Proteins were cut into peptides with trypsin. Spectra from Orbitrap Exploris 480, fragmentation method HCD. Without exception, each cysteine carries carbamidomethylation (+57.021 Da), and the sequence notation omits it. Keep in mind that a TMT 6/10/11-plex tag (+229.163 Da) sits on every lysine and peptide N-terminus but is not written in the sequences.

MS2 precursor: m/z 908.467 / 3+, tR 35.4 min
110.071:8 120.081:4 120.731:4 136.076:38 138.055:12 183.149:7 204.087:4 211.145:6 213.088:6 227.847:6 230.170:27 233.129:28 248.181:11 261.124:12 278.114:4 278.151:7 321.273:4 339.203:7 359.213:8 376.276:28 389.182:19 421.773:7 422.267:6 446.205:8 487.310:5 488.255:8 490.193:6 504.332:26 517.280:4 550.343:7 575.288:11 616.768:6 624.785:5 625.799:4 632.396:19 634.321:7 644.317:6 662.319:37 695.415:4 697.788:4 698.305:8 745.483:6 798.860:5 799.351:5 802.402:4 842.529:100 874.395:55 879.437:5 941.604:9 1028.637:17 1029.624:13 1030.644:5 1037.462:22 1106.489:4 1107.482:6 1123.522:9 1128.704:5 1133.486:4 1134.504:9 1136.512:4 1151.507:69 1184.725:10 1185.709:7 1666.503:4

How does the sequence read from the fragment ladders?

The precursor is at m/z 908.467, its charge is 3+, and its neutral mass is 2722.379 Da.

From the C-terminus, the y series, with water plus one proton (19.018) as its origin:
y1 376.276: +357.258 = K(+229.16)
y2 504.332: +128.056 = Q
y3 632.396: +128.064 = Q
y4 745.483: +113.087 = L/I
y5 842.529: +97.046 = P
y6 941.604: +99.075 = V
y7 1028.637: +87.033 = S
y(n) 1184.725: +156.088 = tentatively R, or G + V, order unknown
From the end of the y ladder to the whole peptide (MH+): 1538.66 = a gap that this step does not resolve

With a proton (1.007) as the starting point, the b ladder from the N-terminus reads:
b1 359.213: +358.206 = E with the terminal +229.16
b2 488.255: +129.042 = E
b3 575.288: +87.033 = S
b4 662.319: +87.031 = S
b6 874.395: +212.076 = tentatively D + P, order unknown
b7 1037.462: +163.067 = Y
b8 1151.507: +114.045 = N

From b 1151.507, y 1184.725 and the neutral mass: 388.16 = a gap that this step does not resolve

These steps get as far as EESS[gap 212.076]YN[gap 388.16][gap 156.088]SVPLQQK, leaving the gaps open. Mass does not tell L from I, so L stands for either.

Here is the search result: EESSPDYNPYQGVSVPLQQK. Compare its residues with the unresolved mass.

212.076 Da is PD, whose residues add up to 212.080.
388.16 Da is PYQ, whose residues add up to 388.175.
156.088 Da is GV, whose residues add up to 156.090.
The whole peptide comes to 2722.386 Da, against 2722.379 measured.

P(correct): 99%
Interpreted peaks:
- y5, 842.529
- b8, 1151.507
- b6, 874.395
- Imm-Y, 136.076
- b4, 662.319
- PY-CO internal, 233.129
- y1, 376.276
- cleaved tag, 230.170
- y2, 504.332
- b7, 1037.462
- y3, 632.396
- PYQ internal, 389.182
- y7, 1028.637
- PY internal, 261.124
- b3, 575.288
- y9, 1184.725
- y6, 941.604
- PYQG internal, 446.205
- b1, 359.213
- b2, 488.255
- a4, 634.321
- PLQ internal, 339.203
- y5++, 421.773
- PL-CO internal, 183.149
- b4-H2O, 644.317
- y4, 745.483
- PD internal, 213.088
- PDYN internal, 490.193
- PL internal, 211.145
- y2-NH3, 487.310
- b8-H2O, 1133.486
- YN internal, 278.114